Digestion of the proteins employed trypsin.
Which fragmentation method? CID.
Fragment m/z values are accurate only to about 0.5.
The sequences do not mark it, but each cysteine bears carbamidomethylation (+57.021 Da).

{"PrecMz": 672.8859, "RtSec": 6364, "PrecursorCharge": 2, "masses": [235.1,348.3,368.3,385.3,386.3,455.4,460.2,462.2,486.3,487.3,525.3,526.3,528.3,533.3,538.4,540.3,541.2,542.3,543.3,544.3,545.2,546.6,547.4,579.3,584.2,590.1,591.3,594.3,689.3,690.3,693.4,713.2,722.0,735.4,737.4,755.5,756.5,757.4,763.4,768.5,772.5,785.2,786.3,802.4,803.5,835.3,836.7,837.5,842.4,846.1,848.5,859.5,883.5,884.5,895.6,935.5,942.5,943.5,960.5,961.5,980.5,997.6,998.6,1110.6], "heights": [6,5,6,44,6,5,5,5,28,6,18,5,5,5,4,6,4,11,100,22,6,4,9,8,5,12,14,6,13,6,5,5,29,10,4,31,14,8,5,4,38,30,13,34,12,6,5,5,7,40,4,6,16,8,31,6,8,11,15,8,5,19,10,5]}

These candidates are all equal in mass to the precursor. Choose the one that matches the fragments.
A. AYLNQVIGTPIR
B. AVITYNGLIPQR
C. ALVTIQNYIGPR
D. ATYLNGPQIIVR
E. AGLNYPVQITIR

Answer: A, AYLNQVIGTPIR. Tally of matched b and y ions: 15 for A, 2 for B, 2 for C, 0 for D and 0 for E.

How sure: 99%
Peak labels:
385.3 → y3
486.3 → y4
543.3 → y5
755.5 → y7
883.5 → y8
997.6 → y9
1110.6 → y10
235.1 → b2
348.3 → b3
462.2 → b4
590.1 → b5
689.3 → b6
802.4 → b7
859.5 → b8
960.5 → b9
368.3 → y3-NH3
525.3 → y5-H2O
737.4 → y7-H2O
980.5 → y9-NH3
842.4 → b8-NH3
942.5 → b9-H2O
943.5 → b9-NH3
386.3 → y3+i
487.3 → y4+i
544.3 → y5+i
690.3 → b6+i
756.5 → y7+i
803.5 → b7+i
884.5 → y8+i
961.5 → b9+i
998.6 → y9+i